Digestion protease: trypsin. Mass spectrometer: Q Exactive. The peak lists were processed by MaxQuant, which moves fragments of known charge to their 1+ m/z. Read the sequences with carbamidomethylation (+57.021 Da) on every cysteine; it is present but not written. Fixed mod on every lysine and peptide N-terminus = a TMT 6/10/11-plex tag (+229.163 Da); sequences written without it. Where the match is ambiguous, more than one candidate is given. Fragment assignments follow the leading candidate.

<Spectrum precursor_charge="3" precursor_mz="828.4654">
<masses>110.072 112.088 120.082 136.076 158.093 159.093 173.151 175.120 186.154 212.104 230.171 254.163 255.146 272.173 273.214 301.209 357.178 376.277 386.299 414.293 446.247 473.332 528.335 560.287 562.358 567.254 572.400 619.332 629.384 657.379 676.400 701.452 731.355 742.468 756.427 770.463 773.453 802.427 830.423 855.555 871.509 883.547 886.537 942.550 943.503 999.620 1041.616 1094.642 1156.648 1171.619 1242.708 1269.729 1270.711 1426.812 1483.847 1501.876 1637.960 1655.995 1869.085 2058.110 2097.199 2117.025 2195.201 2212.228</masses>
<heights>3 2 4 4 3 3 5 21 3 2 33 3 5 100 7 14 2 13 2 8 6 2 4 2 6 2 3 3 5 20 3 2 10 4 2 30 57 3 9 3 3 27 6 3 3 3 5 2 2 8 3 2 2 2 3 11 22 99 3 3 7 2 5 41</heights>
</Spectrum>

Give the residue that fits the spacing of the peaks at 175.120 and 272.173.
Delta = 97.053; match: proline (P) (residue mass 97.053).

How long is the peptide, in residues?
Length: 19 residues.

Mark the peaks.
immonium R-17 = 112.088, y1-17 = 158.093, y1 = 175.120, cleaved tag = 230.171, y2-18 = 254.163, y2-17 = 255.146, y2 = 272.173, b2 = 446.247, b3 = 560.287, b5 = 731.355, a6 = 802.427, b6 = 830.423, b7 = 943.503, b9 = 1171.619, b14 = 1869.085, b16 = 2097.199, b17-17 = 2195.201, b17 = 2212.228

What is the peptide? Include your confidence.
TDNGNVILDVAGLKIDDPR
Posterior probability: 99%
Also possible: none found

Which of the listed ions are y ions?
y1 and y2.